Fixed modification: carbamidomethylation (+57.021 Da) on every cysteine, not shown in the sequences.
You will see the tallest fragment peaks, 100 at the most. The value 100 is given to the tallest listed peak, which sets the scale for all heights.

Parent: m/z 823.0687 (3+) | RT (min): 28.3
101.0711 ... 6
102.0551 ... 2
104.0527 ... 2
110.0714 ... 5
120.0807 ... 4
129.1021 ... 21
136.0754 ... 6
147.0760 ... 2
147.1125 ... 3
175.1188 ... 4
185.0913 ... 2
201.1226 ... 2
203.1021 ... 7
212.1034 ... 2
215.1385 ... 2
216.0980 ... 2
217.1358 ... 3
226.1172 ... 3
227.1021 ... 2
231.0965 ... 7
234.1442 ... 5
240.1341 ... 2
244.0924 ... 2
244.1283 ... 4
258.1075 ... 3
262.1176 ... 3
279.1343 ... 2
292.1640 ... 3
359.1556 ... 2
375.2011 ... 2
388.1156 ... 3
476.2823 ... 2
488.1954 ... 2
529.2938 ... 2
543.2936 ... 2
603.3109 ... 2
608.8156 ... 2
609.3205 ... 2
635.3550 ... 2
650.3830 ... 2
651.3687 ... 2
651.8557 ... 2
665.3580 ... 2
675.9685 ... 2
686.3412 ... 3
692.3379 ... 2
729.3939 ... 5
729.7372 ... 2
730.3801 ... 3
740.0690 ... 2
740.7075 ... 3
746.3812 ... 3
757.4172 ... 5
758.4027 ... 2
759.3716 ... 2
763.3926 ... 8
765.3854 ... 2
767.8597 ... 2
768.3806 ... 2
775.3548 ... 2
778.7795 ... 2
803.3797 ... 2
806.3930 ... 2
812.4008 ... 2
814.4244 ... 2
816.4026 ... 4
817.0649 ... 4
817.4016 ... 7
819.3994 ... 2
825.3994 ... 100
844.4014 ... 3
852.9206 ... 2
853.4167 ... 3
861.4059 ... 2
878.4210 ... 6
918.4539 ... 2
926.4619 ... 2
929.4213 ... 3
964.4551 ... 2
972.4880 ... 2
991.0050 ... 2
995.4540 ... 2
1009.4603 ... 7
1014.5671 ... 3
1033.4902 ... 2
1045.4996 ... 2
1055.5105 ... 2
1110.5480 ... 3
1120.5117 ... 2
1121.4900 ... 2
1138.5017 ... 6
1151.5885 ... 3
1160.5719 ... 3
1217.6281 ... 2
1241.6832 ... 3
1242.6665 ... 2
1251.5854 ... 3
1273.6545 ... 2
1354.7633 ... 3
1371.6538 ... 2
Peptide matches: {"TEQEKIDKLMIEMDGTENKSK": 0.99}
Mods: none | Formula: C102H175N27O39S2 | Theoretical neutral mass: 2466.1982 Da | Source protein: Alpha-enolase (ENO1, P06733)
Fragment ions: 101.07 (imm. Q); 102.06 (imm. E); 104.05 (imm. M); 129.10 (y1-H2O); 147.11 (y1); 203.10 (a2); 231.10 (b2); 234.14 (y2); 359.16 (b3); 476.28 (y4); 488.20 (b4); 543.29 (b9^2+); 608.82 (b10^2+); 609.32 (b10^2+ isotope); 665.36 (b11^2+); 763.39 (y7); 812.40 (y14^2+); 816.40 (a7); 817.06 (p-H2O^3+); 817.40 (p-NH3^3+); 844.40 (b7); 878.42 (y8); 926.46 (y16^2+); 972.49 (b8); 1009.46 (y9); 1110.55 (y19-NH3^2+); 1138.50 (y10); 1251.59 (y11)

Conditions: The sample was taken from Homo sapiens. Targeted quantitative mass spectrometry of ERK phospho-forms (unphosphorylated, mono- and doubly phosphorylated peptides) on a Q Exactive. Method used for fragmentation: HCD.